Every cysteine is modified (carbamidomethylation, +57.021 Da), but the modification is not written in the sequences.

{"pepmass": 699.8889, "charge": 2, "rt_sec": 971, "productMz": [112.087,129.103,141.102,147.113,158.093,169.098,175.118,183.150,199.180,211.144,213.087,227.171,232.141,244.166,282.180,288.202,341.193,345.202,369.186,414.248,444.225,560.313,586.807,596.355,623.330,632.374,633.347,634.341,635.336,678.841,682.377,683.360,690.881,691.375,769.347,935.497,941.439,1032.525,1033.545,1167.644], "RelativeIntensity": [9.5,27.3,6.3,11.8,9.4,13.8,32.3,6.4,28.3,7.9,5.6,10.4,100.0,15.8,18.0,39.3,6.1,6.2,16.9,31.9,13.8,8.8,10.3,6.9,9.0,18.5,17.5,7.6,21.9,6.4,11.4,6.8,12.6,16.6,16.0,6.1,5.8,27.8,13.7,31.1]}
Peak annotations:
m/z 175.12: y1+
m/z 232.14: y2+
m/z 444.23: y4+
m/z 414.25: y7++
m/z 586.81: y10++
m/z 227.17: b2+
m/z 1167.64: b10+
m/z 158.09: y1-NH3+
m/z 341.19: y6-H2O++
m/z 634.34: y11-H2O++
m/z 682.38: b6-H2O+
m/z 683.36: b6-NH3+
m/z 199.18: a2+
m/z 690.88: precursor-H2O++
m/z 691.38: precursor-NH3++
m/z 213.09: int(PD)
m/z 112.09: imm(R-NH3)
What it could be:
* LITEDKVRPDGR, probability 90%
PTMs: none
Theoretical neutral mass: 1397.7627 Da
Precursor mass error: +0.4 ppm
Explained intensity: 51%
Backbone bonds with an ion: 5 of 11
Protein: Polyribonucleotide nucleotidyltransferase (pnp, Q04LT4)
Location: 311-322
Species: Streptococcus pneumoniae
Measured neutral mass: 1397.763 Da
Residues the ladder does not order: T3-D5, K6-R8, P9-D10

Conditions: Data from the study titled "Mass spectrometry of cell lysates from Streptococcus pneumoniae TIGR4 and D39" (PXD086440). Organisms in this study: Streptococcus pneumoniae TIGR4 and Streptococcus pneumoniae D39. Sample details: strain: TIGR4; genotype: wild type; material: cell lysate; extract: size-exclusion fractions 4-5, >10 kDa, SDS-PAGE band. The protease here was trypsin. Acquisition was done on Q Exactive HF.